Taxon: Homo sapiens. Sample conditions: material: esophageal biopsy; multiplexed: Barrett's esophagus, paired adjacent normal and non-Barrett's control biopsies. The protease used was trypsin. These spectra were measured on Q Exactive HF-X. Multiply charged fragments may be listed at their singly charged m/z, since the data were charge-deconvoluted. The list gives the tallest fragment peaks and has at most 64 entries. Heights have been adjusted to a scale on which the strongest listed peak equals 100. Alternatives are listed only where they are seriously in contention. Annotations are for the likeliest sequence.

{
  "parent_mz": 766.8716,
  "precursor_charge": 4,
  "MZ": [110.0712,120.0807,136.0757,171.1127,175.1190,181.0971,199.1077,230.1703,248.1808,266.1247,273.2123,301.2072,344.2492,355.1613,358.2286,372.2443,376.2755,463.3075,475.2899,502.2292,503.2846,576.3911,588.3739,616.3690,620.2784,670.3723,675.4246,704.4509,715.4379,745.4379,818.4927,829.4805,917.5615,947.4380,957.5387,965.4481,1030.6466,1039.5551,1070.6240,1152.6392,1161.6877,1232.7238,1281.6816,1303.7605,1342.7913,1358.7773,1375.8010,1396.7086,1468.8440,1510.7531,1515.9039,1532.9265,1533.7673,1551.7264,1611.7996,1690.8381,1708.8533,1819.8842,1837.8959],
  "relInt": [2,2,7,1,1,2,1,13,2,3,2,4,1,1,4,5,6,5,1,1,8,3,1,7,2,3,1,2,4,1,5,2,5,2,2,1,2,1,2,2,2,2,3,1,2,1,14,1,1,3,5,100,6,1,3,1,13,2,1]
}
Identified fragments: 376.2755 y1+ +K[TMT6plex], 1039.5551 y6+, 1152.6392 y7+ +I, 1281.6816 y8+ +E, 1396.7086 y9+ +D, 1510.7531 y10+ +N, 1611.7996 y11+ +T, 1708.8533 y12+ +P, 1837.8959 y13+ +E, 266.1247 b2+ +HQ, 620.2784 b5+ +PQE, 965.4481 b8+ +FPT, 1690.8381 y12-H2O+, 1819.8842 y13-H2O+, 947.4380 b8-H2O+, 110.0712 immonium H, 120.0807 immonium F, 136.0757 immonium Y, 230.1703 tag ion
Matches:
1) HQPQEFPTYVEPTNDEIC[Carbamidomethyl]EAFRK[TMT6plex] (0.99)
Molecular formula: C133[13C]4H203N34[15N]O43S
Theoretical neutral mass: 3063.4599 Da
Explained intensity: 24%
Order taken from the database: H1-Q2, P3-E5, F6-T8, Y9-V10, C18-R22